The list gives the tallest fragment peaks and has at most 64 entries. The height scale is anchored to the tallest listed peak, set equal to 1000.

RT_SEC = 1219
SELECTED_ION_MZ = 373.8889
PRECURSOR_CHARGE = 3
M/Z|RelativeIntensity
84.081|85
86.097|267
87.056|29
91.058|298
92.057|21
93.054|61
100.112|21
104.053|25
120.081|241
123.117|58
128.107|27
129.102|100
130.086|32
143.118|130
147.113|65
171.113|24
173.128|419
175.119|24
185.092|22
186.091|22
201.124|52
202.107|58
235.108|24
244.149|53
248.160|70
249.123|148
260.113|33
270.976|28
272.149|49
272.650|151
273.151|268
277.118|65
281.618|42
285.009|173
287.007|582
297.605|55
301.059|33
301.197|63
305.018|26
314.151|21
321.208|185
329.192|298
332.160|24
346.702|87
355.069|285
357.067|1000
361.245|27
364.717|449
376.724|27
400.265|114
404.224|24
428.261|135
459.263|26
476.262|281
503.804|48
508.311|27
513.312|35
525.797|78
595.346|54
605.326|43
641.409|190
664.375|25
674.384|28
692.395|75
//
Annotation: 147.113 [y1]; 248.160 [y2]; 361.245 [y3]; 508.311 [y4]; 595.346 [y5]; 692.395 [y6]; 346.702 [y6²⁺]; 329.192 [b3]; 428.261 [b4]; 129.102 [y1-H2O]; 130.086 [y1-NH3]; 674.384 [y6-H2O]; 301.197 [a3]; 400.265 [a4]; 84.081 [immonium K-NH3]; 86.097 [immonium L/I]; 120.081 [immonium F]
Top hit: RTAVPSFLTK (prob. 99%)
Elemental formula: C51H86N14O14
Monoisotopic mass: 1118.6448 Da
Precursor error: +0.1 ppm
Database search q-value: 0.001
Organism: Homo sapiens

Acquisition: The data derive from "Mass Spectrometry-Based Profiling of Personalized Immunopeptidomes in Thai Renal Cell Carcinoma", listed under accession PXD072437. Species sampled: Homo sapiens. Recorded for this sample: material: kidney tumour tissue; clinical group: renal cell carcinoma; extract: HLA class I immunopeptides (W6/32 immunoprecipitation); fraction: 3. Digestion enzyme: none used. The instrument used was Q Exactive HF.